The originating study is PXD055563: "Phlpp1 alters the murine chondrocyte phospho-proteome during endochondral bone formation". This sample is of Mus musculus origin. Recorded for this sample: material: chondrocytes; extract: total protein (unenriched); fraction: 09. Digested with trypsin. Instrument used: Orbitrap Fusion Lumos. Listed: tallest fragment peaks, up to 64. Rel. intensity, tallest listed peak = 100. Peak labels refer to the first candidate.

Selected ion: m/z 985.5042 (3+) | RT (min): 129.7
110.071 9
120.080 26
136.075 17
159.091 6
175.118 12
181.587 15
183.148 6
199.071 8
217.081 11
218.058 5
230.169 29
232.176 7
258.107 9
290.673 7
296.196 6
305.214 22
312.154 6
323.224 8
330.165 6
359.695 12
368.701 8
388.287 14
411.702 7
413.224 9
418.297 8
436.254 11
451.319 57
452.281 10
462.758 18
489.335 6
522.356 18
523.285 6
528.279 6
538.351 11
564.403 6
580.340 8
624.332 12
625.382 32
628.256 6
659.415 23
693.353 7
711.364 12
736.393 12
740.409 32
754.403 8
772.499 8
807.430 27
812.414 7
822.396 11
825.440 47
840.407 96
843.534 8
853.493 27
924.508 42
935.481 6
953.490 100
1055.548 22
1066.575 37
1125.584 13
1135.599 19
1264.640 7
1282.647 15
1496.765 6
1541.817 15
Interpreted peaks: 120.08 [Imm-F] | 199.07 [int. SE-H2O] | 217.08 [int. SE] | 218.06 [int. C(cam)G] | 305.21 [intact tag] | 312.15 [int. SEL-H2O] | 330.17 [int. SEL] | 436.25 [b1] | 451.32 [y1] | 523.29 [b2] | 538.35 [y2] | 624.33 [b3] | 625.38 [y3] | 693.35 [b4-H2O] | 711.36 [b4] | 740.41 [y4] | 812.41 [a5] | 822.40 [b5-H2O] | 840.41 [b5] | 853.49 [y5] | 935.48 [b6-H2O] | 953.49 [b6] | 1066.58 [b7] | 1135.60 [b8-H2O] | 1264.64 [b9-H2O] | 1282.65 [b9]
Leading candidate: (tmtpro)-MSTSELISELFNDC(cam)GLLDSSK(tmtpro) (prob. 99%)
Modified residues: a TMTpro tag on the N-terminus, carbamidomethylation on C14 and a TMTpro tag on K21
Chemical formula: C114[13C]14H210N26[15N]4O44S2
Precursor mass error: -0.1 ppm
Share of listed intensity explained: 54%
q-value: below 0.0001
From protein: H(+)/Cl(-) exchange transporter 5 (Clcn5, Q9WVD4)
Residues: 449-469
Neutral mass: 2953.491 Da